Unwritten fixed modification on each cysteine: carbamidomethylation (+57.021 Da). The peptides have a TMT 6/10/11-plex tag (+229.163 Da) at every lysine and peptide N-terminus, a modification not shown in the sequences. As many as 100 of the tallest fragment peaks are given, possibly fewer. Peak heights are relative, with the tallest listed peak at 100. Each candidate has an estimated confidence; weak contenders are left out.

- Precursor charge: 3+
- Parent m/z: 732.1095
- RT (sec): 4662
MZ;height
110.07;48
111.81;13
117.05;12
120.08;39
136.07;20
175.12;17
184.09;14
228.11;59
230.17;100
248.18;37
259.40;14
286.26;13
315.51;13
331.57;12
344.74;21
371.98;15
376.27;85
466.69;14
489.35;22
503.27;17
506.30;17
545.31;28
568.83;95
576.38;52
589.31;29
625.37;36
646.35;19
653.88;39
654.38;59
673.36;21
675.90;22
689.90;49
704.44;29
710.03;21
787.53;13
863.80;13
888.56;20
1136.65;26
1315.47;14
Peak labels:
- 376.27: y1 +K
- 489.35: y2 +L
- 576.38: y3 +S
- 704.44: y4 +Q
- 888.56: y6 +AI
- 344.74: b2²⁺ +TK
- 787.53: b3 +V
- 1136.65: b6 +FSD
- 568.83: b6²⁺
- 625.37: b7²⁺ +I
- 653.88: b8²⁺ +G
- 120.08: immonium F
- 230.17: cleaved tag
- 654.38: b8²⁺ iso1
Ranking:
* TKVFSDIGAIQSLK, probability 99%
Mods: only the fixed ones
Chemical formula: C92[13C]12H175N20[15N]3O27
Monoisotopic mass: 2193.3341 Da
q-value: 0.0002
From protein: NAD(+) hydrolase SARM1 (Sarm1, Q6PDS3)
Location: 362-375
Protein's organism: Mus musculus
Stretches of unproven order: T1-K2, F4-D6, A9-I10

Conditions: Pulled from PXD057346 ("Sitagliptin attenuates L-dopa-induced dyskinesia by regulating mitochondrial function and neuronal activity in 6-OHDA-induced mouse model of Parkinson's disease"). The sample under study is from Mus musculus. Sample conditions: run type: fraction series; material: striatum; mixed conditions: vehicle + L-dopa and sitagliptin + L-dopa; fraction: fraction 03. Proteolysis was carried out with trypsin. The instrument was Orbitrap Exploris 240, and the fragmentation method was HCD.